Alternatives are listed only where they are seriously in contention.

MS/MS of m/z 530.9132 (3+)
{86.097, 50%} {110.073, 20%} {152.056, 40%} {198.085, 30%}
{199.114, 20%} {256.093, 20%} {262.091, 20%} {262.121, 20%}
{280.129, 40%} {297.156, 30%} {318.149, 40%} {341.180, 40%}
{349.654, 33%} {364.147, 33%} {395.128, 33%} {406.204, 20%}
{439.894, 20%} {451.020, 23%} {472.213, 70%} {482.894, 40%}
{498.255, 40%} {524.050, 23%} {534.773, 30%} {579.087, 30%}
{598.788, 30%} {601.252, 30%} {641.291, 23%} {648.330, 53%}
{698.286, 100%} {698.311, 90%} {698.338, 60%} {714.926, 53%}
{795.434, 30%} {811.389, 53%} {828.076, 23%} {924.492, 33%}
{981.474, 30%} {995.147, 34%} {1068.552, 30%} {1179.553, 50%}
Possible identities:
#1 S(+79.97)QVQSGILPEHC(+57.02)R	highly likely
Modified residues: phosphorylation on S1 and carbamidomethylation on C12
Matched intensity: 47%
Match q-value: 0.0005
Fragment annotation:
{86.097, 50%}(Imm-L/I) {110.073, 20%}(Imm-H) {152.056, 40%}(none) {198.085, 30%}(b2-H3PO4+)
{199.114, 20%}(none) {256.093, 20%}(none) {262.091, 20%}(none) {262.121, 20%}(none)
{280.129, 40%}(none) {297.156, 30%}(b3-H3PO4+) {318.149, 40%}(none) {341.180, 40%}(none)
{349.654, 33%}(y5++) {364.147, 33%}(none) {395.128, 33%}(b3+) {406.204, 20%}(y6++)
{439.894, 20%}(none) {451.020, 23%}(none) {472.213, 70%}(y3+) {482.894, 40%}(none)
{498.255, 40%}(parent-H3PO4+++) {524.050, 23%}(none) {534.773, 30%}(y9++) {579.087, 30%}(none)
{598.788, 30%}(y10++) {601.252, 30%}(y4+) {641.291, 23%}(none) {648.330, 53%}(y11++)
{698.286, 100%}(none) {698.311, 90%}(y5+) {698.338, 60%}(none) {714.926, 53%}(none)
{795.434, 30%}(b8-H3PO4+) {811.389, 53%}(y6+) {828.076, 23%}(none) {924.492, 33%}(none)
{981.474, 30%}(none) {995.147, 34%}(none) {1068.552, 30%}(none) {1179.553, 50%}(y10-NH3+)

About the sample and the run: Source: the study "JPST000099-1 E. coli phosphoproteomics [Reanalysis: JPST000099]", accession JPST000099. Organism: Escherichia coli. Enzyme: trypsin. MS/MS acquired on TripleTOF 5600.